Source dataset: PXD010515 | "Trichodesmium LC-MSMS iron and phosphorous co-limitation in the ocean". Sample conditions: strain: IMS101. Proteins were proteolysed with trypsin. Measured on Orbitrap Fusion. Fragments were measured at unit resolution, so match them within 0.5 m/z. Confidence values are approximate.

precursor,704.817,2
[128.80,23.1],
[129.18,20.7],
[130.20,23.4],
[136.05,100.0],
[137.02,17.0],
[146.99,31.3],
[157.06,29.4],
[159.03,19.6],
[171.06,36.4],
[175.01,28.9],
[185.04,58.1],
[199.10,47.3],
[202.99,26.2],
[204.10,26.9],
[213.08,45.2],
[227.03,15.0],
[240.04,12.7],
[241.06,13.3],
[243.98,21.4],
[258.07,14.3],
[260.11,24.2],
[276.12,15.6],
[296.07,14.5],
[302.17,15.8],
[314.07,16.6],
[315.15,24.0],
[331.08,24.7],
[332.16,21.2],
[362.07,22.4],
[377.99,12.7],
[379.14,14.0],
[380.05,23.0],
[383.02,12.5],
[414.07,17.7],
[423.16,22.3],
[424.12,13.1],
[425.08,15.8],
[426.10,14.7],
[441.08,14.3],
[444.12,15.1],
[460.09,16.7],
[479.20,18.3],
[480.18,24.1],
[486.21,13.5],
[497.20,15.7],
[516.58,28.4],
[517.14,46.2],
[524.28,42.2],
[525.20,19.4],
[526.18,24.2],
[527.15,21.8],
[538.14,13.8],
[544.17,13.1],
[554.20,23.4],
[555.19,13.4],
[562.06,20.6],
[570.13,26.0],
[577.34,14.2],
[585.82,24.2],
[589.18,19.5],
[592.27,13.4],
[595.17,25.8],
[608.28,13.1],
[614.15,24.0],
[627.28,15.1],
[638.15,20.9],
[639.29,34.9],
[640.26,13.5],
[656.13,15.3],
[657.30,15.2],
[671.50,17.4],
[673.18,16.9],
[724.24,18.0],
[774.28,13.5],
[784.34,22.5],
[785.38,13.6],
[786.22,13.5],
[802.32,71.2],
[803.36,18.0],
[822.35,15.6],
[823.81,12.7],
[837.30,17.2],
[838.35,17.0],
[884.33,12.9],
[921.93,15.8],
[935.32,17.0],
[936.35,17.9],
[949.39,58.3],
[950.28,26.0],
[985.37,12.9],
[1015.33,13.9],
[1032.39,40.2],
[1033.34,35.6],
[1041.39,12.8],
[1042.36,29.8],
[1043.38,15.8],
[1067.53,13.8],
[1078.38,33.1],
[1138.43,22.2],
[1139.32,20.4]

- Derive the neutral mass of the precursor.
  Evaluating 2 × (m/z − 1.00728) gives 1407.619 Da.

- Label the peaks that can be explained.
  146.99  y1
260.11  y2
423.16  y3
524.28  y4
639.29  y5
802.32  y6
949.39  y7
1078.38  y8
202.99  b2
331.08  b3
460.09  b4
784.34  y6-H2O
185.04  b2-H2O
314.07  b3-NH3
589.18  b5-H2O
175.01  a2
136.05  imm(Y)
525.20  y4 isotope
640.26  y5 isotope
785.38  y6-H2O isotope
803.36  y6 isotope
950.28  y7 isotope

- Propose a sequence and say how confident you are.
  #1 SDQEFYDTYLK	0.99

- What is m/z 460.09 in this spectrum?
  The peak at m/z 460.09 is b4: the first 4 residues (SDQE), charge 1+.

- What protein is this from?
  TM2 domain containing protein+B7201 (Tery_0888, Q117N5), residues 138 to 148.

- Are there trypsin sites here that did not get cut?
  Zero.